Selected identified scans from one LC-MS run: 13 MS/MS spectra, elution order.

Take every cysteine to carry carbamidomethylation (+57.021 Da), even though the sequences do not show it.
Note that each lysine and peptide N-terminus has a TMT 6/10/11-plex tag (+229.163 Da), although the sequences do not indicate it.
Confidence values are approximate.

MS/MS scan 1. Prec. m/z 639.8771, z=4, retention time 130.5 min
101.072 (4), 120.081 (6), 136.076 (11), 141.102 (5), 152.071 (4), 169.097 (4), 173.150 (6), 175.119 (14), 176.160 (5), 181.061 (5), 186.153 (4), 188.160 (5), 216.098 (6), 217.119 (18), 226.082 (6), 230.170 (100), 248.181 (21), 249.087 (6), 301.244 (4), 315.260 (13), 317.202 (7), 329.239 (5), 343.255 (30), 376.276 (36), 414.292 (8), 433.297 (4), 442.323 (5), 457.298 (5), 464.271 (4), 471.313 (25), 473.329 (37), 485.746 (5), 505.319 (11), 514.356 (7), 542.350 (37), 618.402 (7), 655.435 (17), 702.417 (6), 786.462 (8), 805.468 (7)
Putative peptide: LQALSQNPAANKNEIEK isolated at M+1 99%
Modified residues: only the fixed ones
Calculated monoisotopic mass: 2554.4687 Da
Cleavages seen: 9 of 16
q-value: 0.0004
Stretches of unproven order: S5-N7, P8-A9, A10-E14
Labelled peaks: 101.072 [Q immonium], 230.170 [cleaved tag], 315.260 [a1], 343.255 [b1], 376.276 [y1], 471.313 [b2], 505.319 [y2], 514.356 [a3], 542.350 [b3], 618.402 [y3], 655.435 [b4], 702.417 [y8^2+], 786.462 [y10^2+]

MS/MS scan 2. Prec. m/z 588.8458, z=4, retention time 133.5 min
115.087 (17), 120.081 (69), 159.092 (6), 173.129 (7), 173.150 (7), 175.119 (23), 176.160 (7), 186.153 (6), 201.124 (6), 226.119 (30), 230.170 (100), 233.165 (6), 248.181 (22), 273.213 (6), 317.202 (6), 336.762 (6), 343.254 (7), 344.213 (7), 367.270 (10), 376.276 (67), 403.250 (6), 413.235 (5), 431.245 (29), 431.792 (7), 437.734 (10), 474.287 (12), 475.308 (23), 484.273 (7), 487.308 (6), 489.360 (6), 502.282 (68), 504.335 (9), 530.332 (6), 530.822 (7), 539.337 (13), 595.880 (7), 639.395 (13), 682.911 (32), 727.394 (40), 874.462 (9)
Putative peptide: NSAPQFISSIQSEKK isolated at M+1 99%
Modified residues: only the fixed ones
Calculated monoisotopic mass: 2350.3465 Da
Cleavages seen: 13 of 14
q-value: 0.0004
Stretches of unproven order: P4-Q5
Labelled peaks: 120.081 [F immonium], 173.129 [int. IS-CO], 201.124 [int. IS], 226.119 [int. PQ], 230.170 [cleaved tag], 344.213 [b1], 367.270 [y2^2+], 376.276 [y1], 403.250 [a2], 413.235 [b2-H2O], 431.245 [b2], 431.792 [y3^2+], 474.287 [a3], 475.308 [y4^2+], 484.273 [b3-H2O], 487.308 [int. EK], 502.282 [b3], 530.332 [y5-H2O^2+], 530.822 [y5-NH3^2+], 539.337 [y5^2+], 595.880 [y6^2+], 639.395 [y7^2+], 682.911 [y8^2+], 727.394 [b5], 874.462 [b6]

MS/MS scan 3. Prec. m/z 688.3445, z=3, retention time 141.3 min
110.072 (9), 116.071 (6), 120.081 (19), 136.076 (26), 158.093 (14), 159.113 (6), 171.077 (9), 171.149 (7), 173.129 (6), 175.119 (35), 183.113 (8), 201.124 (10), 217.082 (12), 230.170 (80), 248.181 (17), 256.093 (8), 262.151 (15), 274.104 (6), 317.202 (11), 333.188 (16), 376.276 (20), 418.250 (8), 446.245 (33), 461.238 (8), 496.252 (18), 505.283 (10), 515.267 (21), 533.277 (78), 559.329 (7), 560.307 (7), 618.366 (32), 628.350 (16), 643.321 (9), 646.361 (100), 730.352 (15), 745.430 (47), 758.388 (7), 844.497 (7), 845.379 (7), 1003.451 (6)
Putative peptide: SESIVVTDGTDSFYASR 99%
Modified residues: only the fixed ones
Calculated monoisotopic mass: 2062.0058 Da
Cleavages seen: 14 of 16
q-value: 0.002
Stretches of unproven order: T7-D8, G9-T10
Labelled peaks: 120.081 [F immonium], 136.076 [Y immonium], 158.093 [y1-NH3], 173.129 [int. SI-CO], 175.119 [y1], 183.113 [int. SI-H2O], 201.124 [int. SI], 217.082 [int. ES], 230.170 [cleaved tag], 256.093 [int. TDG-H2O], 262.151 [y2], 274.104 [int. TDG], 317.202 [b1], 333.188 [y3], 418.250 [a2], 446.245 [b2], 496.252 [y4], 505.283 [a3], 515.267 [b3-H2O], 533.277 [b3], 618.366 [a4], 628.350 [b4-H2O], 643.321 [y5], 646.361 [b4], 730.352 [y6], 745.430 [b5], 844.497 [b6], 845.379 [y7], 1003.451 [y9]

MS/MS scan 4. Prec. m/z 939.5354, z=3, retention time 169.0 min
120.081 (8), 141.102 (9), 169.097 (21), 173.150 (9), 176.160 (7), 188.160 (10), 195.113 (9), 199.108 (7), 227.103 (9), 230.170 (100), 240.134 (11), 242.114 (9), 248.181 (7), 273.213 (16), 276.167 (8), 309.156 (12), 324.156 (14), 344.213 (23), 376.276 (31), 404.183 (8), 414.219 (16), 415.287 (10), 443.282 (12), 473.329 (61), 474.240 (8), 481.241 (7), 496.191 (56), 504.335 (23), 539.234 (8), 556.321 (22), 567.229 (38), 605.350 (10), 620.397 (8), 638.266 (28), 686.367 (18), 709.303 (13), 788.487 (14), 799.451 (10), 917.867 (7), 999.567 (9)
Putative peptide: NVNEIISPALKDM(ox)SPIDQK isolated at M+1 85%; something unlisted 15%
Modified residues: oxidation on M13
Calculated monoisotopic mass: 2814.5770 Da
Cleavages seen: 7 of 18
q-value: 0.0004
Stretches of unproven order: N3-E4, I6-S7, P8-D17
Labelled peaks: 230.170 [cleaved tag], 344.213 [b1], 376.276 [y1], 415.287 [a2], 443.282 [b2], 504.335 [y2], 686.367 [b4], 799.451 [b5], 917.867 [precursor-CH4SO^3+], 999.567 [b7]

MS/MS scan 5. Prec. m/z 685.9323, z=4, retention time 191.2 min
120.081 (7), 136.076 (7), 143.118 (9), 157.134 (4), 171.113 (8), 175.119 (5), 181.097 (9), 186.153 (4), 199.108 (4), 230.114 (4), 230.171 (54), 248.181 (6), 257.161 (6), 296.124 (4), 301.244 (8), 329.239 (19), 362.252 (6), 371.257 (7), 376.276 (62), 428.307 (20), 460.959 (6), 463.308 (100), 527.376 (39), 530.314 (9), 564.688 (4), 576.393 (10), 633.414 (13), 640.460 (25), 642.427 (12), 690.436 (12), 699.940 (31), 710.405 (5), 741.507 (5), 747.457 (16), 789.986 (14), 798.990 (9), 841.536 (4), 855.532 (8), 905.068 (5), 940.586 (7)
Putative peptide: VVVITQGKDPTIVALGGGISK isolated at M+1 99%
Modified residues: only the fixed ones
Calculated monoisotopic mass: 2738.6878 Da
Cleavages seen: 17 of 20
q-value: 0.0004
Stretches of unproven order: Q6-K8, P10-T11
Labelled peaks: 143.118 [int. VA-CO], 171.113 [int. VA], 181.097 [int. PT-H2O], 199.108 [int. PT], 230.114 [int. TQ], 230.171 [cleaved tag], 301.244 [a1], 329.239 [b1], 376.276 [y1], 428.307 [b2], 463.308 [y2], 527.376 [b3], 530.314 [int. GKD], 576.393 [y3], 633.414 [y4], 640.460 [b4], 642.427 [b8^2+], 690.436 [y5], 699.940 [b9^2+], 741.507 [b5], 747.457 [y6], 789.986 [b11-H2O^2+], 798.990 [b11^2+], 855.532 [b12^2+], 905.068 [b13^2+], 940.586 [b14^2+]

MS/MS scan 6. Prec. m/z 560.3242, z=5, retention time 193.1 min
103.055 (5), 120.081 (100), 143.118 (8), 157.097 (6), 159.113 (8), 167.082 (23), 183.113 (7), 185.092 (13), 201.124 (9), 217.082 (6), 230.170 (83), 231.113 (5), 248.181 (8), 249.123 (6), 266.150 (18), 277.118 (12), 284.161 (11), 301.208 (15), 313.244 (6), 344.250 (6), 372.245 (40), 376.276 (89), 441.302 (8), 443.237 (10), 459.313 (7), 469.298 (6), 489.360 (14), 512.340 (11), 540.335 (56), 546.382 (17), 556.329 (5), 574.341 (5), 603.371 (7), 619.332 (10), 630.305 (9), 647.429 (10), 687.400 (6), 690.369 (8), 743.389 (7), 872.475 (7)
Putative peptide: AAPAFTDLDTKPSVFETGIK isolated at M+2 90%
Modified residues: only the fixed ones
Calculated monoisotopic mass: 2794.5725 Da
Cleavages seen: 9 of 19
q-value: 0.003
Stretches of unproven order: T6-E16
Labelled peaks: 120.081 [F immonium], 157.097 [int. PS-CO], 167.082 [int. PS-H2O], 185.092 [int. PS], 217.082 [int. TD], 230.170 [cleaved tag], 231.113 [int. FT-H2O], 249.123 [int. FT], 266.150 [int. PSV-H2O], 277.118 [int. FE], 284.161 [int. PSV], 301.208 [b1], 344.250 [a2], 372.245 [b2], 376.276 [y1], 441.302 [a3], 459.313 [int. TK], 469.298 [b3], 489.360 [y2], 512.340 [a4], 540.335 [b4], 546.382 [y3], 556.329 [int. DTK-H2O], 574.341 [int. DTK], 647.429 [y4], 687.400 [b5]

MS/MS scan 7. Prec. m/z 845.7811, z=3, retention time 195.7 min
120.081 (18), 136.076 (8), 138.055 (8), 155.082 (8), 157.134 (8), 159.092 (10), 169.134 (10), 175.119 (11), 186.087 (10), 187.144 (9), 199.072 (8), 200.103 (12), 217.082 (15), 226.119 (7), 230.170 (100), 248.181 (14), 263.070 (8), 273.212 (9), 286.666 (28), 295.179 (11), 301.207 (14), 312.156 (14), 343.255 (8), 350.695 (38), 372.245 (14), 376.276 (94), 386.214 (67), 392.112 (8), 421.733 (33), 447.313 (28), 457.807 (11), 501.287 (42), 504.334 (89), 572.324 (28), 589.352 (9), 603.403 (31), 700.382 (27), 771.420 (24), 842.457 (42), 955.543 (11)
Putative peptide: AAEAQAALDTINAAM(ox)DEVGAK isolated at M+1 99%
Modified residues: oxidation on M15
Calculated monoisotopic mass: 2533.3100 Da
Cleavages seen: 12 of 20
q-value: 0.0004
Stretches of unproven order: D9-E17
Labelled peaks: 186.087 [int. NA], 199.072 [int. DT-H2O], 200.103 [int. AQ], 217.082 [int. DT], 230.170 [cleaved tag], 263.070 [int. M(ox)D], 273.212 [a1], 301.207 [b1], 372.245 [b2], 376.276 [y1], 392.112 [int. M(ox)DE], 447.313 [y2], 501.287 [b3], 504.334 [y3], 572.324 [b4], 603.403 [y4], 700.382 [b5], 771.420 [b6], 842.457 [b7], 955.543 [b8]

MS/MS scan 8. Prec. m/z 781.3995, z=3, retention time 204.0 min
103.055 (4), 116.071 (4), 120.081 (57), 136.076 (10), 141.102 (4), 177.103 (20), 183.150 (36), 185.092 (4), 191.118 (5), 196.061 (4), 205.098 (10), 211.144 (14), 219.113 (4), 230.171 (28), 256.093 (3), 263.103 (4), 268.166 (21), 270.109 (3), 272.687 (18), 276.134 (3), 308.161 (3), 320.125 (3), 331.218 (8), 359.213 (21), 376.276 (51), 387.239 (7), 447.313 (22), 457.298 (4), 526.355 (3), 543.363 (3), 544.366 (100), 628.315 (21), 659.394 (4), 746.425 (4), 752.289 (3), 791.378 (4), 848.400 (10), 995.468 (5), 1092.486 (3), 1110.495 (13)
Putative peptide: EPGDYGFDPLGFASDPAK isolated at M+1 99%
Modified residues: only the fixed ones
Calculated monoisotopic mass: 2340.1680 Da
Cleavages seen: 11 of 17
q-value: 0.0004
Stretches of unproven order: P2-D4, P9-A13
Labelled peaks: 120.081 [F immonium], 136.076 [Y immonium], 177.103 [int. GF-CO], 183.150 [int. PL-CO], 191.118 [int. FA-CO], 205.098 [int. GF], 211.144 [int. PL], 219.113 [int. FA], 230.171 [cleaved tag], 263.103 [int. FD], 268.166 [int. PLG], 270.109 [int. PGD], 272.687 [y3^2+], 276.134 [int. GFA], 320.125 [int. GFD], 331.218 [a1], 359.213 [b1], 376.276 [y1], 447.313 [y2], 526.355 [y3-H2O], 544.366 [y3], 628.315 [b4], 659.394 [y4], 746.425 [y5], 791.378 [b5], 848.400 [b6], 995.468 [b7], 1092.486 [b8-H2O], 1110.495 [b8]

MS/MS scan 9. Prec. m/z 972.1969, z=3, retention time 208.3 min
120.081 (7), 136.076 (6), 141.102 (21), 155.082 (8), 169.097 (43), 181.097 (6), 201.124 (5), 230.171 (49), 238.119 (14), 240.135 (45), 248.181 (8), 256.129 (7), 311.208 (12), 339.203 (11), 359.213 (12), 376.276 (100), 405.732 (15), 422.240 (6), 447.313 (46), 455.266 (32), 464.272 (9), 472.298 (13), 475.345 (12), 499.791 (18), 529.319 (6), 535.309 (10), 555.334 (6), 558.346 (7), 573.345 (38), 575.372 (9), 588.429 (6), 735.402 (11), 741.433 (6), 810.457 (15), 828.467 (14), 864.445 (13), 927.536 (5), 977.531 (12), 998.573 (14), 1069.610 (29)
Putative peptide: ELTPASVAAPAAVTEAEVLECQAK isolated at M+1 99%
Modified residues: only the fixed ones
Calculated monoisotopic mass: 2912.5571 Da
Cleavages seen: 14 of 23
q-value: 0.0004
Stretches of unproven order: P4-A5, P10-V18
Labelled peaks: 141.102 [int. PA-CO], 169.097 [int. PA], 201.124 [int. VT], 230.171 [cleaved tag], 238.119 [int. PAS-H2O], 240.135 [int. AAP], 256.129 [int. PAS], 339.203 [int. VAAP], 359.213 [b1], 376.276 [y1], 447.313 [y2], 472.298 [b2], 555.334 [b3-H2O], 558.346 [y3-NH3], 573.345 [b3], 575.372 [y3], 735.402 [y4], 741.433 [b5], 810.457 [b6-H2O], 828.467 [b6], 864.445 [y5], 927.536 [b7], 977.531 [y6], 998.573 [b8], 1069.610 [b9]

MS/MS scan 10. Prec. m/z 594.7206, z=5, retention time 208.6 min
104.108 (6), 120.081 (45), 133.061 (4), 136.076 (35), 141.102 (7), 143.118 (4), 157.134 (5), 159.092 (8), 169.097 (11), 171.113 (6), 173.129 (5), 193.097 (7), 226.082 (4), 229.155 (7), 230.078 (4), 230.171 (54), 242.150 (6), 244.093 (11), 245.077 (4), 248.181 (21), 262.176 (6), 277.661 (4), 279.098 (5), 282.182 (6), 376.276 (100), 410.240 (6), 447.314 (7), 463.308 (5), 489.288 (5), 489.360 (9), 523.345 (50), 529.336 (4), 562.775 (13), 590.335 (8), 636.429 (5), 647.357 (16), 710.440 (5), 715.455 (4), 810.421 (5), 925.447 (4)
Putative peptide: GTTTGYDQAVALPALQAGGDESLFK isolated at M+1 90%
Modified residues: only the fixed ones
Calculated monoisotopic mass: 2967.5595 Da
Cleavages seen: 8 of 24
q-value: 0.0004
Stretches of unproven order: G1-T3, Q8-S22
Labelled peaks: 120.081 [F immonium], 136.076 [Y immonium], 141.102 [int. PA-CO], 143.118 [int. AV-CO], 169.097 [int. PA], 171.113 [int. AV], 230.078 [int. GGD], 230.171 [cleaved tag], 242.150 [int. LQ], 244.093 [int. DQ], 245.077 [int. DE], 262.176 [y2^2+], 279.098 [int. YD], 282.182 [int. ALP], 376.276 [y1], 410.240 [int. PALQ], 489.288 [b3], 523.345 [y2], 590.335 [b4], 636.429 [y3], 647.357 [b5], 810.421 [b6], 925.447 [b7]

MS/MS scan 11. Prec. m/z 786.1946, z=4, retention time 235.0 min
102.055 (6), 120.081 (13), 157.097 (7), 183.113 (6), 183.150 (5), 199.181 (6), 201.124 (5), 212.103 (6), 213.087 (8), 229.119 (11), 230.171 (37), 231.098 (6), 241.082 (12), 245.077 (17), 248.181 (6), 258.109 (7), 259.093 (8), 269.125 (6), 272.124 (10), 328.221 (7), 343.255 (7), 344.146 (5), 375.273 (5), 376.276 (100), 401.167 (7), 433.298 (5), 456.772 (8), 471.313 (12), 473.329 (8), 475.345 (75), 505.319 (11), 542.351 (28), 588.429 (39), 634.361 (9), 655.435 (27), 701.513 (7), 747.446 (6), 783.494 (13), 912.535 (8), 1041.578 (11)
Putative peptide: IQALQEELGQTEVEVATNEGAILVK isolated at M+1 90%
Modified residues: only the fixed ones
Calculated monoisotopic mass: 3139.7382 Da
Cleavages seen: 11 of 24
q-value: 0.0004
Stretches of unproven order: L8-A21
Labelled peaks: 102.055 [E immonium], 201.124 [int. EV-CO], 213.087 [int. TE-H2O], 229.119 [int. EV], 230.171 [cleaved tag], 231.098 [int. TE], 241.082 [int. EE-H2O], 258.109 [int. QE], 259.093 [int. EE], 343.255 [b1], 376.276 [y1], 471.313 [b2], 475.345 [y2], 542.351 [b3], 588.429 [y3], 655.435 [b4], 701.513 [y4], 783.494 [b5], 912.535 [b6], 1041.578 [b7]

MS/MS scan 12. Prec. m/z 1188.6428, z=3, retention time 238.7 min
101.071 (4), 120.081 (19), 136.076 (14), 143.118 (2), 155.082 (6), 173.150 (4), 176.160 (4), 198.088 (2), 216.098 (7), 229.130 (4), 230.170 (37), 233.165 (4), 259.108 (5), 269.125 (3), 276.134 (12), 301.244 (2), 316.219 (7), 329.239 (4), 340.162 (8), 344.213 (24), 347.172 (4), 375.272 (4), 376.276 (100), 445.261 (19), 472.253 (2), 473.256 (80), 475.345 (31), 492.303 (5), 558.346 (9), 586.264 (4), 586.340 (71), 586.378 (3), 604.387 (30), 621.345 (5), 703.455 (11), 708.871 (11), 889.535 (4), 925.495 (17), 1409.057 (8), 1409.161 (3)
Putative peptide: NEIPGGQYTNLLFQASQLGLGDQWVEVK isolated at M+1 90%
Modified residues: only the fixed ones
Calculated monoisotopic mass: 3561.8873 Da
Cleavages seen: 9 of 27
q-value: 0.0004
Stretches of unproven order: P4-Q7, Y8-Q23
Labelled peaks: 101.071 [Q immonium], 120.081 [F immonium], 136.076 [Y immonium], 155.082 [int. PG], 198.088 [int. TN-H2O], 216.098 [int. TN], 230.170 [cleaved tag], 276.134 [int. FQ], 316.219 [a1], 340.162 [int. PGGQ], 344.213 [b1], 347.172 [int. FQA], 376.276 [y1], 445.261 [a2], 473.256 [b2], 475.345 [y2], 558.346 [a3], 586.340 [b3], 586.378 [y3-H2O], 604.387 [y3], 703.455 [y4], 889.535 [y5], 925.495 [b7]

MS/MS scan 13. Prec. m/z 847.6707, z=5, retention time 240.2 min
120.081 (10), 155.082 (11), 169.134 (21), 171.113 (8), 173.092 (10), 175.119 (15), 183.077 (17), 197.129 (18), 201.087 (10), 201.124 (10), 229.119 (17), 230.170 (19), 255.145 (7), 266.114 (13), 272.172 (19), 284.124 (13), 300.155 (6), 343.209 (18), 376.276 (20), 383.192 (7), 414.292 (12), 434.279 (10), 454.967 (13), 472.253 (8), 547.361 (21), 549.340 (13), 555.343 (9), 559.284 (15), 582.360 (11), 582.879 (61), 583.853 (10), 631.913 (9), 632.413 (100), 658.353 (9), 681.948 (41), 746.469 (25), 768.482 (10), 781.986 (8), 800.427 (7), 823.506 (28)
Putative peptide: IKPPGAAAVVEATVAESVTEATAVEATPVVDAAVSEAPR isolated at M+2 90%
Modified residues: only the fixed ones
Calculated monoisotopic mass: 4231.2993 Da
Cleavages seen: 13 of 38
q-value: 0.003
Stretches of unproven order: I1-A7, T13-D31
Labelled peaks: 155.082 [int. PG], 169.134 [int. PV-CO], 171.113 [int. AV], 173.092 [int. AT], 175.119 [y1], 183.077 [int. EA-H2O], 197.129 [int. PV], 201.087 [int. EA], 201.124 [int. TV], 229.119 [int. VE], 230.170 [cleaved tag], 255.145 [y2-NH3], 272.172 [y2], 300.155 [int. VEA], 343.209 [y3], 472.253 [y4], 547.361 [b7^2+], 559.284 [y5], 582.879 [b8^2+], 632.413 [b9^2+], 658.353 [y6], 681.948 [b10^2+], 746.469 [b11^2+], 781.986 [b12^2+], 800.427 [y8], 823.506 [b13-H2O^2+]

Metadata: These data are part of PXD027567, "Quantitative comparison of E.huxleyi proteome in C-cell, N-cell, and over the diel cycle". Origin (species): Emiliania huxleyi. Digestion: trypsin. The spectra come from Q Exactive HF, and fragmentation was by HCD.